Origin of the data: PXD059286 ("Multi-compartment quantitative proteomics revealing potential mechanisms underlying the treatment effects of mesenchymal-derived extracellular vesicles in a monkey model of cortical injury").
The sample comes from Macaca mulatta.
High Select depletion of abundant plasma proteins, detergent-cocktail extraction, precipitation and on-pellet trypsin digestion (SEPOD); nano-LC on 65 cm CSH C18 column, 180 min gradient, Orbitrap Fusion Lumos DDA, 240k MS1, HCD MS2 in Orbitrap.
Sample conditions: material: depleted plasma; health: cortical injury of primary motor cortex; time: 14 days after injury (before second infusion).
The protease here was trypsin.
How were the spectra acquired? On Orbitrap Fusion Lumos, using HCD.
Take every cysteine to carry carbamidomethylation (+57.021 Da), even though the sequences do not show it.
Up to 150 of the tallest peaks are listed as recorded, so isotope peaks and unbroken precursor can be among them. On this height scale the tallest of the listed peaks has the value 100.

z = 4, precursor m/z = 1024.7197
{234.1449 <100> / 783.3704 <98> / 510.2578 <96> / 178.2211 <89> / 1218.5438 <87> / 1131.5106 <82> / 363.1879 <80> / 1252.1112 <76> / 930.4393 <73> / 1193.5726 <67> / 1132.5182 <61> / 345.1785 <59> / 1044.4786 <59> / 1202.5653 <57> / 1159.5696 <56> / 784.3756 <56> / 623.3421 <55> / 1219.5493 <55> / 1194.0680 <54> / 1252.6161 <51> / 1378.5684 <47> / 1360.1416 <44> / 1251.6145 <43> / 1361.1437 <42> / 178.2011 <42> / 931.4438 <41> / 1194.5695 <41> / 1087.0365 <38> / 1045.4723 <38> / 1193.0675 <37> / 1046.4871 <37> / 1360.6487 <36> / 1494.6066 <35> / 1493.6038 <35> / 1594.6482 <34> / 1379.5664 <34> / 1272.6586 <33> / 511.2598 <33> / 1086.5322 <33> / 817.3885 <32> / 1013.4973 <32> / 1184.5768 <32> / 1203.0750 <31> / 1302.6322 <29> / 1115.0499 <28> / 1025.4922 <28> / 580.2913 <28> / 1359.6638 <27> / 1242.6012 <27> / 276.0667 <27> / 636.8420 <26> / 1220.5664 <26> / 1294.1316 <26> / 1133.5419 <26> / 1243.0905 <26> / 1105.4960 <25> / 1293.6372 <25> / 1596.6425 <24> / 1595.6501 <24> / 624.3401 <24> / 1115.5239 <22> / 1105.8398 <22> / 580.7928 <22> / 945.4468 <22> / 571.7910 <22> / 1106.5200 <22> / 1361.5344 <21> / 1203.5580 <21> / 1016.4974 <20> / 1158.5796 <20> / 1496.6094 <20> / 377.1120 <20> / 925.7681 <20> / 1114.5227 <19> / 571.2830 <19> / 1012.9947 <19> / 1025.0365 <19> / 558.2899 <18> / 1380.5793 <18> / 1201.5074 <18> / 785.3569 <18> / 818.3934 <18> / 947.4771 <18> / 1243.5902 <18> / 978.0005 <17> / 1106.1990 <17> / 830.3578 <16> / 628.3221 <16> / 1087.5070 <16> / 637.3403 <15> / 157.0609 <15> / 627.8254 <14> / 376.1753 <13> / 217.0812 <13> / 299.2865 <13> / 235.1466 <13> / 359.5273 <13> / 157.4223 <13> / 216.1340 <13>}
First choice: KDKADCVQTLLLDQQHMFGSSVTDCSSNFCLFESK
Estimated probability: 0.99
PTMs: only the fixed ones | Formula: C173H271N47O60S4 | Explained intensity: 72% | Species: Macaca mulatta
Assignments: 234.1449 = y2, 363.1879 = y3, 510.2578 = y4, 623.3421 = y5, 783.3704 = y6, 930.4393 = y7, 1044.4786 = y8, 1131.5106 = y9, 1218.5438 = y10, 1378.5684 = y11, 1493.6038 = y12, 1594.6482 = y13, 558.2899 = b5, 817.3885 = b7, 945.4468 = b8, 1159.5696 = b10, 580.2913 = b10 2+, 1272.6586 = b11, 636.8420 = b11 2+, 947.4771 = b16 2+, 1012.9947 = b17 2+, 1086.5322 = b18 2+, 1115.0499 = b19 2+, 1158.5796 = b20 2+, 1251.6145 = b22 2+, 1359.6638 = b24 2+, 345.1785 = y3-H2O, 1201.5074 = y10-NH3, 1361.5344 = y11-NH3, 571.2830 = b10-H2O 2+, 627.8254 = b11-H2O 2+, 628.3221 = b11-NH3 2+, 1106.5200 = b19-NH3 2+, 1193.0675 = b21-H2O 2+, 1193.5726 = b21-NH3 2+, 1242.6012 = b22-H2O 2+, 1293.6372 = b23-NH3 2+, 216.1340 = a2, 217.0812 = TD internal, 276.0667 = DC internal, 377.1120 = TDC internal, 235.1466 = y2 isotope, 511.2598 = y4 isotope, 580.7928 = b10 2+ isotope, 624.3401 = y5 isotope, 637.3403 = b11 2+ isotope, 784.3756 = y6 isotope, 818.3934 = b7 isotope, 931.4438 = y7 isotope, 1013.4973 = b17 2+ isotope, 1087.0365 = b18 2+ isotope, 1132.5182 = y9 isotope, 1194.0680 = b21-NH3 2+ isotope, 1194.5695 = b21-NH3 2+ 2nd isotope, 1219.5493 = y10 isotope, 1252.1112 = b22 2+ isotope, 1252.6161 = b22 2+ 2nd isotope, 1294.1316 = b23-NH3 2+ isotope, 1379.5664 = y11 isotope, 1380.5793 = y11 2nd isotope, 1494.6066 = y12 isotope, 1595.6501 = y13 isotope, 1596.6425 = y13 2nd isotope